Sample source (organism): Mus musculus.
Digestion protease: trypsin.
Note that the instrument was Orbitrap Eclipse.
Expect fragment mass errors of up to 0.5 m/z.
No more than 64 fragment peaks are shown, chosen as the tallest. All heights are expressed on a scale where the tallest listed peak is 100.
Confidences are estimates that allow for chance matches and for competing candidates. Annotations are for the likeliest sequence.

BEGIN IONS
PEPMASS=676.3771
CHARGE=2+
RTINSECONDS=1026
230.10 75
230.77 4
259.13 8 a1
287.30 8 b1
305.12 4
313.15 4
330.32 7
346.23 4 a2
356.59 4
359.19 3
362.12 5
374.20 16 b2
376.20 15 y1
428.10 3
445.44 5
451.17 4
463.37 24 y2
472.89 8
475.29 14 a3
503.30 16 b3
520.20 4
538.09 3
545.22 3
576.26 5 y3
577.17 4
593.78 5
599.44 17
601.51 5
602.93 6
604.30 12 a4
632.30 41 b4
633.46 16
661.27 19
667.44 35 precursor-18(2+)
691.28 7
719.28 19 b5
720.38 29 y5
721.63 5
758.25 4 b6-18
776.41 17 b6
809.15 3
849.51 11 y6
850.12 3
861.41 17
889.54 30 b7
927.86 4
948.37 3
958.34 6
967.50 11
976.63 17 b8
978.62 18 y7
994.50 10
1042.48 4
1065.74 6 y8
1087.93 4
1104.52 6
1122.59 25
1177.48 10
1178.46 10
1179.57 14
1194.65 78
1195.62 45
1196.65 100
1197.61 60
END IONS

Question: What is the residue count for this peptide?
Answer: 9 residues.

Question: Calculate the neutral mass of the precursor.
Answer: Taking the proton mass 1.00728 off the m/z and then multiplying by 2 gives 1350.740 Da.

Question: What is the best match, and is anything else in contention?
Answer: (+229.16)-GSEESGLSK(+229.16), probability 0.99

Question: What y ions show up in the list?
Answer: y1, y2, y3, y5, y6, y7 and y8.

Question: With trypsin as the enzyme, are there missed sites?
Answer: Missed cleavages: none.

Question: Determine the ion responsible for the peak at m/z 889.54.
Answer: The ion at m/z 889.54 is b7, corresponding to the first 7 residues (GSEESGL), charge 1+.